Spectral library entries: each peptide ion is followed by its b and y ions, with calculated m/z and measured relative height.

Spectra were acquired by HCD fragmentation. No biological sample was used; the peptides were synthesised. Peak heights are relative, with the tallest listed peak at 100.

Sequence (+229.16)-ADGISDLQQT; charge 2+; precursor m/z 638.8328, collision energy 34
• 120.07 : 3.0 [y1+]
• 248.12 : 10.0 [y2+]
• 301.21 : 3.0 [b1+]
• 376.18 : 1.0 [y3+]
• 416.23 : 10.0 [b2+]
• 473.26 : 15.0 [b3+]
• 586.34 : 22.0 [b4+]
• 673.37 : 10.0 [b5+]
• 788.40 : 100.0 [b6+]
• 901.48 : 30.0 [b7+]
• 1029.54 : 24.0 [b8+]

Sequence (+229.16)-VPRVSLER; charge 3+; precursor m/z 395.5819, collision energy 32
• 175.12 : 95.0 [y1+]
• 209.13 : 1.0 [y3++]
• 252.64 : 3.0 [y4++]
• 291.70 : 48.0 [b3++]
• 302.18 : 1.0 [y5++]
• 304.16 : 21.0 [y2+]
• 329.24 : 100.0 [b1+]
• 341.23 : 2.0 [b4++]
• 384.75 : 29.0 [b5++]
• 417.25 : 30.0 [y3+]
• 426.29 : 4.0 [b2+]
• 428.75 : 60.0 [y7++]
• 441.29 : 30.0 [b6++]
• 504.28 : 95.0 [y4+]
• 505.81 : 75.0 [b7++]
• 603.35 : 45.0 [y5+]
• 856.50 : 4.0 [y7+]

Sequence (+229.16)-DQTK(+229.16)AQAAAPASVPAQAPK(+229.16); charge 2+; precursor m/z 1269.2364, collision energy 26
• 345.20 : 8.0 [b1+]
• 376.28 : 3.0 [y1+]
• 473.26 : 4.0 [b2+]
• 473.33 : 77.0 [y2+]
• 544.37 : 22.0 [y3+]
• 672.42 : 11.0 [y4+]
• 840.51 : 100.0 [y6+]
• 849.48 : 11.0 [b13++]
• 931.56 : 6.0 [b4+]
• 939.58 : 5.0 [y7+]
• 982.59 : 4.0 [y16++]
• 997.56 : 6.0 [b16++]
• 1002.60 : 5.0 [b5+]
• 1026.61 : 7.0 [y8+]
• 1033.08 : 15.0 [b17++]
• 1097.14 : 33.0 [y18++]
• 1097.65 : 28.0 [y9+]
• 1130.66 : 9.0 [b6+]
• 1194.70 : 41.0 [y10+]
• 1201.69 : 9.0 [b7+]
• 1265.74 : 14.0 [y11+]
• 1272.73 : 16.0 [b8+]
• 1336.78 : 6.0 [y12+]
• 1343.77 : 38.0 [b9+]

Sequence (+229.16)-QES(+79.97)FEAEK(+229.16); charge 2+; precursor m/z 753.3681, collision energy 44
• 358.23 : 100.0 [b1+]
• 376.28 : 84.0 [y1+]
• 487.27 : 54.0 [b2+]
• 505.32 : 32.0 [y2+]
• 576.36 : 49.0 [y3+]
• 705.40 : 16.0 [y4+]
• 852.47 : 13.0 [y5+]

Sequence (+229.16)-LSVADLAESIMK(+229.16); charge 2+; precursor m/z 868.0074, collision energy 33
• 343.25 : 54.5 [b1+]
• 376.28 : 100.0 [y1+]
• 430.29 : 45.5 [b2+]
• 529.35 : 36.4 [b3+]
• 600.39 : 18.2 [b4+]
• 707.43 : 36.4 [y4+]
• 715.42 : 63.6 [b5+]
• 828.50 : 36.4 [b6+]
• 836.47 : 36.4 [y5+]
• 899.54 : 27.3 [b7+]
• 1020.60 : 54.5 [y7+]
• 1115.61 : 27.3 [b9+]
• 1206.66 : 27.3 [y9+]
• 1392.76 : 27.3 [y11+]

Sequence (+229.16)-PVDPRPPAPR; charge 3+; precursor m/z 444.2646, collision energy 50
• 172.11 : 1.1 [y3++]
• 175.12 : 77.6 [y1+]
• 220.63 : 7.4 [y4++]
• 269.16 : 11.7 [y5++]
• 272.17 : 36.2 [y2+]
• 327.22 : 6.4 [b1+]
• 343.21 : 13.8 [y3+]
• 347.21 : 3.2 [y6++]
• 395.74 : 8.5 [y7++]
• 426.29 : 25.5 [b2+]
• 440.26 : 74.5 [y4+]
• 537.31 : 100.0 [y5+]
• 541.32 : 45.8 [b3+]

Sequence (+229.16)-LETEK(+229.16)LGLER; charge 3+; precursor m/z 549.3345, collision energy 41
• 175.12 : 100.0 [y1+]
• 304.16 : 5.0 [y2+]
• 343.25 : 17.0 [b1+]
• 417.25 : 2.0 [y3+]
• 472.30 : 19.0 [b2+]
• 472.81 : 8.0 [y6++]
• 474.27 : 14.0 [y4+]
• 530.33 : 30.0 [b5++]
• 537.33 : 2.0 [y7++]
• 586.87 : 9.0 [b6++]
• 587.35 : 15.0 [y5+]
• 587.85 : 12.0 [y8++]
• 615.38 : 36.0 [b7++]
• 652.37 : 8.0 [y9++]
• 671.92 : 9.0 [b8++]
• 702.39 : 13.0 [b4+]
• 736.44 : 15.0 [b9++]
• 1303.74 : 2.0 [y9+]

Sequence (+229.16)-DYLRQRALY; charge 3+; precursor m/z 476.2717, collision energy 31
• 182.08 : 41.3 [y1+]
• 295.17 : 7.9 [y2+]
• 345.20 : 74.6 [b1+]
• 389.23 : 20.6 [b4++]
• 453.26 : 6.3 [b5++]
• 460.28 : 25.4 [y7++]
• 508.26 : 47.6 [b2+]
• 522.30 : 6.3 [y4+]
• 541.81 : 100.0 [y8++]
• 621.34 : 11.1 [b3+]
• 650.36 : 23.8 [y5+]

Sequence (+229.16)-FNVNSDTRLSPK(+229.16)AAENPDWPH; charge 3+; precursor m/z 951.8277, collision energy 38
• 156.08 : 99.0 [y1+]
• 253.13 : 100.0 [y2+]
• 377.24 : 16.0 [b1+]
• 439.21 : 6.0 [y3+]
• 491.28 : 20.0 [b2+]
• 582.30 : 4.0 [b8++]
• 590.35 : 11.0 [b3+]
• 651.29 : 5.0 [y5+]
• 682.36 : 2.0 [b10++]
• 704.39 : 9.0 [b4+]
• 765.33 : 1.0 [y6+]
• 791.42 : 5.0 [b5+]
• 906.45 : 50.0 [b6+]
• 909.52 : 5.0 [b12++]
• 945.04 : 6.0 [b13++]
• 974.52 : 3.0 [y15++]
• 980.55 : 5.0 [b14++]
• 1045.08 : 8.0 [b15++]
• 1102.10 : 12.0 [b16++]
• 1150.62 : 4.0 [b17++]
• 1163.60 : 4.0 [b8+]
• 1208.14 : 28.0 [b18++]

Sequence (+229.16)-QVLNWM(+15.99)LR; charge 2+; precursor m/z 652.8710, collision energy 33
• 175.12 : 77.8 [y1+]
• 288.20 : 22.2 [y2+]
• 358.23 : 100.0 [b1+]
• 457.30 : 44.4 [b2+]
• 570.38 : 33.3 [b3+]
• 684.42 : 55.6 [b4+]
• 870.50 : 22.2 [b5+]